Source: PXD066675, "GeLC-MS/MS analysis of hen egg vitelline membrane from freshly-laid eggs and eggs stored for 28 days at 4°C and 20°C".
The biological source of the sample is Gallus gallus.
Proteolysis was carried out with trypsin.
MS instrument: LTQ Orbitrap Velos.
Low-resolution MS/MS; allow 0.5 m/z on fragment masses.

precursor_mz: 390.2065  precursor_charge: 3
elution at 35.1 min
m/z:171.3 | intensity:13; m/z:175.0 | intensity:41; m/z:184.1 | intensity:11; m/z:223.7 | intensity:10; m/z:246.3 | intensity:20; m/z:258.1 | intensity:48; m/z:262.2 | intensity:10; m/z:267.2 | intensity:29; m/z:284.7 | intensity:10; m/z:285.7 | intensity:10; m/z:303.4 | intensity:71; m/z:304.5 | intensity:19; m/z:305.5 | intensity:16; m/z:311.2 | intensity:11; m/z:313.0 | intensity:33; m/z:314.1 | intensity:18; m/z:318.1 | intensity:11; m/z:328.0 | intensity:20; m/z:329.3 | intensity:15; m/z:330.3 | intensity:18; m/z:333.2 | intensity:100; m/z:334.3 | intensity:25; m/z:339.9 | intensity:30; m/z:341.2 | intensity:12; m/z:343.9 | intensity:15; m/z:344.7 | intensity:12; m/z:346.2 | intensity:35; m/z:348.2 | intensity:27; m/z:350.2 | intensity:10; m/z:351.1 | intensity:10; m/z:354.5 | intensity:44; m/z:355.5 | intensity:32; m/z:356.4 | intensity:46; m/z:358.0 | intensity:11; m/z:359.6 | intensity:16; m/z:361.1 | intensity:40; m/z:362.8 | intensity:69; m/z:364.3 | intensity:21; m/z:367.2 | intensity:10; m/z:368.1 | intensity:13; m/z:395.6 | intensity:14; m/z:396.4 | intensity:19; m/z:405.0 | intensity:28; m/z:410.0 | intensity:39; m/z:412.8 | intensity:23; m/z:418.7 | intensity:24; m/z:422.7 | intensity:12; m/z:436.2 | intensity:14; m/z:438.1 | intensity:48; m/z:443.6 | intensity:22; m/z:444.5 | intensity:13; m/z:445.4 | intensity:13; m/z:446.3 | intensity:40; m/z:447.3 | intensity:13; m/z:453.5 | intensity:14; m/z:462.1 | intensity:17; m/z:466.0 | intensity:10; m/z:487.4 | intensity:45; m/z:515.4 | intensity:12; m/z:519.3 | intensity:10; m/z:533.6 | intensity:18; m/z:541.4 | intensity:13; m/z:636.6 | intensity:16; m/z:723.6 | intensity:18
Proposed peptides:
* DNHVGLSLSAR (confident)
PTMs: none
Calculated monoisotopic mass: 1167.5996 Da
Explained intensity: 20%
Bonds covered: 7 of 10
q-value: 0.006
Observed mass: 1167.598 Da
Peak labels: y_1+ = 175.0, b_3++ = 184.1, y_2+ = 246.3, b_5++ = 262.2, y_5++ = 267.2, y_3+ = 333.2, b_3+ = 367.2, b_8++ = 418.7, y_4+ = 446.3, y_4+ M+1 = 447.3